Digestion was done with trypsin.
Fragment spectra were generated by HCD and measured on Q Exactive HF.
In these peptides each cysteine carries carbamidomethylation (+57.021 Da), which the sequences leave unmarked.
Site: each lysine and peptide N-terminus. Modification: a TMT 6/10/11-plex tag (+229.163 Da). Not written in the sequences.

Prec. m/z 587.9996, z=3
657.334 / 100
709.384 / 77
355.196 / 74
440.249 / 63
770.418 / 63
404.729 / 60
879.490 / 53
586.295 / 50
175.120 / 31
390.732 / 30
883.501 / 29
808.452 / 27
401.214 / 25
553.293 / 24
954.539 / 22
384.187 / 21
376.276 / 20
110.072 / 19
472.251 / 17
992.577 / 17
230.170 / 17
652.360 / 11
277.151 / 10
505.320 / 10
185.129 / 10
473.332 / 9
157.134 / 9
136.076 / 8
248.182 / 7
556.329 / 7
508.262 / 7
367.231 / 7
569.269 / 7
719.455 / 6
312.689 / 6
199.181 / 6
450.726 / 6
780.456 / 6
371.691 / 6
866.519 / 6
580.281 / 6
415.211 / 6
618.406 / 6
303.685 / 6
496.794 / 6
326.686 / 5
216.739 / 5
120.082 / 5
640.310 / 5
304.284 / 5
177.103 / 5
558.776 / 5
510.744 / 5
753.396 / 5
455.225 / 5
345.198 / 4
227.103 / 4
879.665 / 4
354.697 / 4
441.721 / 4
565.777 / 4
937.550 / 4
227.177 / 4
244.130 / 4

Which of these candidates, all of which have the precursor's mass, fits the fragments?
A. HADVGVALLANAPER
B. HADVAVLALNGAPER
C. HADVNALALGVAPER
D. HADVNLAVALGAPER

Choice A, HADVGVALLANAPER. The matched b and y ions number 21 for A, 8 for B, 8 for C and 11 for D.

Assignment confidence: 0.99
Peak assignments: 657.334 -> y6 | 709.384 -> b5 | 355.196 -> b5 2+ | 440.249 -> b7 2+ | 770.418 -> y7 | 404.729 -> b6 2+ | 879.490 -> b7 | 586.295 -> y5 | 175.120 -> y1 | 883.501 -> y8 | 808.452 -> b6 | 401.214 -> y3 | 553.293 -> b3 | 954.539 -> y9 | 384.187 -> y3-NH3 | 110.072 -> imm(H) | 472.251 -> y4 | 992.577 -> b8 | 230.170 -> intact tag | 652.360 -> b4 | 277.151 -> b3 2+ | 185.129 -> internal AL | 157.134 -> internal AL-CO | 367.231 -> b1 | 569.269 -> y5-NH3 | 199.181 -> internal LL-CO | 780.456 -> a6 | 496.794 -> b8 2+ | 326.686 -> b4 2+ | 640.310 -> y6-NH3 | 753.396 -> y7-NH3 | 455.225 -> y4-NH3 | 227.103 -> internal PE | 227.177 -> internal LL